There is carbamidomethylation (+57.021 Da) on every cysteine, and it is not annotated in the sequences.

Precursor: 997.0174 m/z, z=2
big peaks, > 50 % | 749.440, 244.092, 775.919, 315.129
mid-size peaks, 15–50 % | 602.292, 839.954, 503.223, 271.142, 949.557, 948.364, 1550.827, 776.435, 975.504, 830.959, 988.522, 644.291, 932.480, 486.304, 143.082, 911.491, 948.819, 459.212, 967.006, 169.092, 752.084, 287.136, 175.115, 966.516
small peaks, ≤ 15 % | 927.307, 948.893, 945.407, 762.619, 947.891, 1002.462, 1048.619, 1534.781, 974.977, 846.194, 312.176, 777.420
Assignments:
y2 312.176
y6 749.440
y8 949.557
y9 1048.619
y14 1550.827
y14^2 775.919
y15^2 839.954
b2 244.092
b3 315.129
b9 945.407
y15-18^2 830.959
a3 287.136
int(AA) 143.082
int(AAQ) 271.142
int(PAGNY) 503.223
int(PAGNYV) 602.292
Assignment: (carb)-EAAQPAGNYVTVPLNIHR
Certainty: 40%
Could also be: something unlisted [60%]
Precursor neutral mass: 1992.020 Da

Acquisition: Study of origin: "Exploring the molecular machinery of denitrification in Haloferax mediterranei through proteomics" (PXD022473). Material from Haloferax mediterranei ATCC 33500 was analysed. The sample: strain: R-4 (ATCC 33500); material: membrane fraction (detergent micelles); genotype: wild type; treatment: anaerobic with 50 mM nitrate (denitrifying); time: 6 days anaerobic incubation; medium: 20% salt water with 0.5% yeast extract; extract: Triton X-100 solubilised membrane proteins; method: reversed-phase peptide LC, positive ESI QTOF, Auto MS/MS. Protease: trypsin. Acquired with CID fragmentation.